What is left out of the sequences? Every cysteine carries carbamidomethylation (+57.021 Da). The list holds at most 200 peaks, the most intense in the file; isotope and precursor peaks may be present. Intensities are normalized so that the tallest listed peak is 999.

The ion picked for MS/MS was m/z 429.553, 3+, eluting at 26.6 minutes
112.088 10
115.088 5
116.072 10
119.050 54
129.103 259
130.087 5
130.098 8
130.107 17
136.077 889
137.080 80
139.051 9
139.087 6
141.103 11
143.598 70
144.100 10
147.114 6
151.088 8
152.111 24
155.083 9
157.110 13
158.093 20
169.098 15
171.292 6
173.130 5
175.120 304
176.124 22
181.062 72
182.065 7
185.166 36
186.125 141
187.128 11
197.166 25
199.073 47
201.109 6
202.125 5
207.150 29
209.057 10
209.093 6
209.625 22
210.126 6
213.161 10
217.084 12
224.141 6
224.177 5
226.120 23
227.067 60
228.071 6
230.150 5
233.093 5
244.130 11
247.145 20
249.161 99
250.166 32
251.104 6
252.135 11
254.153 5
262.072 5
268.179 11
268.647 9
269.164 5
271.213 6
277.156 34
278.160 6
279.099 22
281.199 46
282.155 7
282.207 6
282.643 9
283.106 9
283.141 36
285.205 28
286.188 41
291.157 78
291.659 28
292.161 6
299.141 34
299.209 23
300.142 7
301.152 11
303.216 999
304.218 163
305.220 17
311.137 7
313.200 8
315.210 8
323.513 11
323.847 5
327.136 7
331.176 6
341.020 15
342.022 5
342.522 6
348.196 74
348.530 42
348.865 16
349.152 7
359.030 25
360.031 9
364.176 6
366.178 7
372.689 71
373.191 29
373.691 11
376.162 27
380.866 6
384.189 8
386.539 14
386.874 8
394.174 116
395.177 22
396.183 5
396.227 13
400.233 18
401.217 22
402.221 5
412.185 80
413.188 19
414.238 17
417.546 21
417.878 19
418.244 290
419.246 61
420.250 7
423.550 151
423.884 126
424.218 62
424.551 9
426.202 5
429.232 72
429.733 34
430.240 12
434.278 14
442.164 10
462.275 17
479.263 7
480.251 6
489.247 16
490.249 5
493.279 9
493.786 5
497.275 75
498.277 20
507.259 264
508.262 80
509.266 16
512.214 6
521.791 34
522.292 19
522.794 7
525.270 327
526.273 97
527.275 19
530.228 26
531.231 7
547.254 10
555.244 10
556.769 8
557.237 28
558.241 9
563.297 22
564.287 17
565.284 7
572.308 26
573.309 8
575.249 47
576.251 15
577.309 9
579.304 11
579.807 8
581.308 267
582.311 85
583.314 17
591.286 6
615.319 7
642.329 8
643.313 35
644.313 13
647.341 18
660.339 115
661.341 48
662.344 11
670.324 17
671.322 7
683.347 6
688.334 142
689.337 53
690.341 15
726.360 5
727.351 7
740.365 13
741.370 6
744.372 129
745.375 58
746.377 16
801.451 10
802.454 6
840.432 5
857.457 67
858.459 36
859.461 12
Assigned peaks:
112.09  immonium R-NH3
136.08  immonium Y
137.08  immonium Y isotope
143.60  y2-NH3++
144.10  y2-NH3++ isotope
152.11  y2++
157.11  y1-H2O
158.09  y1-NH3
175.12  y1
176.12  y1 isotope
186.13  int GK
187.13  int GK isotope
201.11  y3-NH3++
209.63  y3++
210.13  y3++ isotope
217.08  a2
227.07  b2-H2O
228.07  b2-H2O isotope
244.13  int DK
249.16  int LY-CO
250.17  int LY-CO isotope
251.10  int YD-CO
277.16  int LY
278.16  int LY isotope
279.10  int YD
282.16  y4-H2O++
282.64  y4-NH3++
285.21  y2-H2O
286.19  y2-NH3
291.16  y4++
291.66  y4++ isotope
292.16  y4++ 2nd isotope
299.14  int YY-CO
299.21  int GKL
300.14  int YY-CO isotope
301.15  int DGK
303.22  y2
304.22  y2 isotope
305.22  y2 2nd isotope
327.14  int YY
348.20  y8+++
348.53  y8+++ isotope
348.87  y8+++ 2nd isotope
364.18  y5-NH3++
372.69  y5++
373.19  y5++ isotope
373.69  y5++ 2nd isotope
386.54  y9+++
386.87  y9+++ isotope
400.23  y3-H2O
401.22  y3-NH3
402.22  y3-NH3 isotope
412.19  b4-H2O
413.19  b4-H2O isotope
414.24  int DGKL
418.24  y3
419.25  y3 isotope
420.25  y3 2nd isotope
423.55  p-H2O+++
423.88  p-H2O+++ isotope
424.22  p-H2O+++ 2nd isotope
424.55  p-H2O+++ 3rd isotope
426.20  b7-H2O++
442.16  int YYD
462.28  int GKLY
493.28  y7++
521.79  y8++
522.29  y8++ isotope
522.79  y8++ 2nd isotope
525.27  b5-H2O
526.27  b5-H2O isotope
527.28  b5-H2O 2nd isotope
555.24  int LYYD
556.77  b9++
563.30  y4-H2O
579.30  y9++
579.81  y9++ isotope
581.31  y4
582.31  y4 isotope
583.31  y4 2nd isotope
688.33  b6-H2O
689.34  b6-H2O isotope
690.34  b6-H2O 2nd isotope
726.36  y5-H2O
727.35  y5-NH3
744.37  y5
745.38  y5 isotope
746.38  y5 2nd isotope
840.43  y6-NH3
857.46  y6
858.46  y6 isotope
859.46  y6 2nd isotope
Proposed peptide: EDGKLYYDKR (99%)
Chemical formula: C57H87N15O19 | Share of listed intensity explained: 71% | Cleavages seen: 9 of 9 | From protein: Sin3 histone deacetylase corepressor complex component SDS3 (SUDS3, Q9H7L9) | Location: 258-267 | Organism: Homo sapiens | Neutral mass: 1285.637 Da

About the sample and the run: Sample origin: Homo sapiens. The method of fragmentation was HCD.